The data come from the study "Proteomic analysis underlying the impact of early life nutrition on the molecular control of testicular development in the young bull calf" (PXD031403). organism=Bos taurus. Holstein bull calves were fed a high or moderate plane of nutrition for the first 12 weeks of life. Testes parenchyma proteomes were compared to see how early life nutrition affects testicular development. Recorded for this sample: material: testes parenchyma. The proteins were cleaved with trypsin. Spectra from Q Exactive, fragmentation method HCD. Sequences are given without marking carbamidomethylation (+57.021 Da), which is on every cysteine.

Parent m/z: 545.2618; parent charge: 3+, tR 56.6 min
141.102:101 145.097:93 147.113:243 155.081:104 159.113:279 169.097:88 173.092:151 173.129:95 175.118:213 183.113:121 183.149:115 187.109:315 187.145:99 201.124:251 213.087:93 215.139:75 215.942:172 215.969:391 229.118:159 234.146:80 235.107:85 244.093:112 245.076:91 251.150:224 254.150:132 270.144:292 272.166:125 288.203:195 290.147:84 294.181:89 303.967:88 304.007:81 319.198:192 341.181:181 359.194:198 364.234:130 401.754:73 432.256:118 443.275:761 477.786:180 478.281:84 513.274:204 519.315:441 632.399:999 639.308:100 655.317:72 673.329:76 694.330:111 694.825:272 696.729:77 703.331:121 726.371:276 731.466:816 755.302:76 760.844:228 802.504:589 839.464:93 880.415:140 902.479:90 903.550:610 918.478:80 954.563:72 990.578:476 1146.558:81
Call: LDQMDEDELERLK (0.90)
Mods: none | Calculated monoisotopic mass: 1632.7665 Da | Bond coverage: 6 of 12 | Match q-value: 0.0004 | Source protein: Thioredoxin domain-containing protein 9 (TXNDC9, O18883) | Location: 36-48
Fragment ions:
- 147.11: y1
- 201.12: a2
- 229.12: b2
- 639.31: y10 2+
- 694.33: y11-H2O 2+
- 694.83: y11-NH3 2+
- 703.33: y11 2+
- 760.84: y12 2+
- 902.48: y7
- 1146.56: y9
Probable co-eluting peptide: VSTAVLSITAK (2+, m/z 545.33): b2 187.11, y3 319.20, b4 359.19, y5 519.32, y6 632.40, y7 731.47, y8 802.50, y9 903.55, y10 990.58